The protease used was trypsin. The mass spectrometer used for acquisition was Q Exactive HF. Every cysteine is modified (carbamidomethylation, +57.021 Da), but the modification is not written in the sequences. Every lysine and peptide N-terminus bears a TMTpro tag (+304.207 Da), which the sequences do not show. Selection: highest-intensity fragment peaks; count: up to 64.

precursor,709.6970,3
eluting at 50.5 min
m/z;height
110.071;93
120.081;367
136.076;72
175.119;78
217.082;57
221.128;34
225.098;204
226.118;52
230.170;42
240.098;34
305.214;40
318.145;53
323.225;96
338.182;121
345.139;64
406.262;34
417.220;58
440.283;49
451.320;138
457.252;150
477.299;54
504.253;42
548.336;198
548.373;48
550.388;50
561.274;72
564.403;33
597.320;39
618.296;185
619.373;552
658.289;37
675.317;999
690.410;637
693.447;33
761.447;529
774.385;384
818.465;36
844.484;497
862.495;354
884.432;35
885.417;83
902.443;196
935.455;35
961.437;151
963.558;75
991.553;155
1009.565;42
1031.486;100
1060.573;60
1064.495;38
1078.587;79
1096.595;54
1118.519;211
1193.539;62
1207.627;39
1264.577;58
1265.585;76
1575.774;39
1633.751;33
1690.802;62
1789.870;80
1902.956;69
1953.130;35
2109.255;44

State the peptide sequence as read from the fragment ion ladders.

Precursor m/z = 709.6970, charge = 3+, neutral mass = 2126.069 Da.

Starting from water plus a proton (19.018), the y series reads from the C-terminus:
y1 175.119: +156.101 = R
y? 417.220: +242.101 = a mass that would fit N + Q
y? 504.253: +87.033 = S
y? 561.274: +57.021 = G
y? 618.296: +57.022 = G
y? 675.317: +57.021 = G
y? 774.385: +99.068 = V
y? 902.443: +128.058 = Q
y? 1031.486: +129.043 = E
y? 1118.519: +87.033 = S
y? 1265.585: +147.066 = F
Beyond the last y ion, up to the whole peptide (MH+): 861.49 = a gap (residues unknown)

The b ladder begins at 1.007 (a proton) and is read from the N-terminus:
b1 406.262: +405.255 = T with the terminal +304.21
b2 477.299: +71.037 = A
b3 548.336: +71.037 = A
b4 619.373: +71.037 = A
b5 690.410: +71.037 = A
b6 761.447: +71.037 = A
b7 862.495: +101.048 = T
b8 1009.565: +147.070 = F
b9 1096.595: +87.030 = S

Partial sequence: TAAAAATFSEQVGGGS(242.101 Da)R.

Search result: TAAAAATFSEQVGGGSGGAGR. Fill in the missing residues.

Gap 242.101 -> GGAG (242.102)
Total: 2126.068 Da calculated, 2126.069 Da from the precursor.

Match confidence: very strong
Peak labels: 120.081 = Imm-F | 175.119 = y1 | 217.082 = internal SE | 305.214 = cleaved tag | 345.139 = internal SEQ | 406.262 = b1 | 417.220 = y5 | 477.299 = b2 | 504.253 = y6 | 548.336 = b3 | 561.274 = y7 | 618.296 = y8 | 619.373 = b4 | 658.289 = y9-NH3 | 675.317 = y9 | 690.410 = b5 | 761.447 = b6 | 774.385 = y10 | 844.484 = b7-H2O | 862.495 = b7 | 884.432 = y11-H2O | 885.417 = y11-NH3 | 902.443 = y11 | 991.553 = b8-H2O | 1009.565 = b8 | 1031.486 = y12 | 1078.587 = b9-H2O | 1096.595 = b9 | 1118.519 = y13 | 1207.627 = b10-H2O | 1265.585 = y14 | 1633.751 = y19-NH3